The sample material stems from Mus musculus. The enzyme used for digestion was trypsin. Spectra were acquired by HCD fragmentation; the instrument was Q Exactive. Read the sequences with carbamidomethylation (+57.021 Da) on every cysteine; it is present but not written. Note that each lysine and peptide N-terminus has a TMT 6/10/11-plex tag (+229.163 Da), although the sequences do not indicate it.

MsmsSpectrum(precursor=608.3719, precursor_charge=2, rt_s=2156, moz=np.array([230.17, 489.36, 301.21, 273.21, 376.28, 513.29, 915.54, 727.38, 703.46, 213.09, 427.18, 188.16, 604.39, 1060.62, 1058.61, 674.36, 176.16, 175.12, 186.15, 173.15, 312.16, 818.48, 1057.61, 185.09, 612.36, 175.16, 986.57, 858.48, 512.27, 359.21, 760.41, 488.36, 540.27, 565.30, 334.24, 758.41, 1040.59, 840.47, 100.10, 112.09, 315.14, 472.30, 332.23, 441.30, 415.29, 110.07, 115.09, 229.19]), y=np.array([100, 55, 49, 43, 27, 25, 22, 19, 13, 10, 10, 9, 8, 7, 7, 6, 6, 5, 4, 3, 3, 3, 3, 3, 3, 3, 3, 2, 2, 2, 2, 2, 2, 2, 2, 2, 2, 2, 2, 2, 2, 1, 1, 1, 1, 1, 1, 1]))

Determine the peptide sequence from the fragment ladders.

The neutral mass calculated from the precursor m/z 608.3719 and charge 2+ is 1214.729 Da.

y ions read from the C-terminal end; the starting point is water plus a proton (19.018):
y1 376.28: +357.26 = K(+229.16)
y2 489.36: +113.08 = L/I
y3 604.39: +115.03 = D
y4 703.46: +99.07 = V
y5 818.48: +115.02 = D
y6 915.54: +97.06 = P
Subtracting the last y ion from MH+: 300.20 = A with the terminal +229.16

For the b series, read from the N-terminus and start from a proton (1.007):
b1 301.21: +300.20 = A with the terminal +229.16
b3 513.29: +212.08 = a mass that would fit D + P
b4 612.36: +99.07 = V
b5 727.38: +115.02 = D
b6 840.47: +113.09 = L/I
What is left from the last b ion to MH+ less water: 357.26 = K(+229.16)

The spectrum matches APDVDIK, whose calculated mass is 1214.728 Da. Telling L from I takes more than these masses.

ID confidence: secure
Peak annotations: y1 = 376.28; y2 = 489.36; y3 = 604.39; y4 = 703.46; y5 = 818.48; y6 = 915.54; b1 = 301.21; b3 = 513.29; b4 = 612.36; b5 = 727.38; b6 = 840.47; a1 = 273.21; internal PD-CO = 185.09; internal PD = 213.09; internal PDV = 312.16; internal PDVD = 427.18; internal PDVDI = 540.27; whole tag = 230.17